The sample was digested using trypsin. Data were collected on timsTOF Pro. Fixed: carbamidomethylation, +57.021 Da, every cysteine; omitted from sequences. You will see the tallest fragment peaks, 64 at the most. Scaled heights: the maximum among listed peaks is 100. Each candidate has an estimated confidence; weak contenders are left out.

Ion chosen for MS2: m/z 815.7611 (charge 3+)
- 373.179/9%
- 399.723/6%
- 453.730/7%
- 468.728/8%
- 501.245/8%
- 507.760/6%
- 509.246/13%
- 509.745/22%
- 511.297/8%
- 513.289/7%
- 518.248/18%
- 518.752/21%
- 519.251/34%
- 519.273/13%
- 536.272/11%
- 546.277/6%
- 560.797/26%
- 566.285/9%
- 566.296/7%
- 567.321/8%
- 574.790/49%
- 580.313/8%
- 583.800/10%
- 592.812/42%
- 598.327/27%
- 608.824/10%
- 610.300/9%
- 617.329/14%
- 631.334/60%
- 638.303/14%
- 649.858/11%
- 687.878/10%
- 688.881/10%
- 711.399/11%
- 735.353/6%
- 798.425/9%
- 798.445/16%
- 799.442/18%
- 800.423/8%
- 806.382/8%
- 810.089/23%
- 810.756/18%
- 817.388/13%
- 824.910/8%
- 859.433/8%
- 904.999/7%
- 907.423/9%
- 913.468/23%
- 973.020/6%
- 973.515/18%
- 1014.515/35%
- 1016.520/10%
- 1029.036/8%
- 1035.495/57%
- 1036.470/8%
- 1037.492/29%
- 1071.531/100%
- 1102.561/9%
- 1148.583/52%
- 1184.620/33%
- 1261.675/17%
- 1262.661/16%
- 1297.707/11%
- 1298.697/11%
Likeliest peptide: GLAMQHPATQILIGTDSISNLHK, high, 99%
Modified residues: none | Formula: C106H177N31O33S | Theoretical neutral mass: 2444.2846 Da | Explained intensity: 68% | Cleavages seen: 15 of 22 | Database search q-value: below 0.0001 | Neutral mass: 2444.261 Da
Labelled peaks:
511.297 → y4
598.327 → y5
711.399 → y6
798.445 → y7
399.723 → y7²⁺
913.468 → y8
1014.515 → y9
507.760 → y9²⁺
1071.531 → y10
536.272 → y10²⁺
1184.620 → y11
592.812 → y11²⁺
1297.707 → y12
973.020 → y18²⁺
1102.561 → y20²⁺
501.245 → b5
638.303 → b6
735.353 → b7
806.382 → b8
1035.495 → b10
518.248 → b10²⁺
1148.583 → b11
574.790 → b11²⁺
1261.675 → b12
631.334 → b12²⁺
687.878 → b13²⁺
580.313 → y5-H2O
583.800 → y11-H2O²⁺
509.246 → b10-H2O²⁺
509.745 → b10-NH3²⁺
566.285 → b11-NH3²⁺
859.433 → b17-NH3²⁺
1016.520 → b20-NH3²⁺
810.089 → precursor-NH3³⁺
518.752 → b10²⁺+i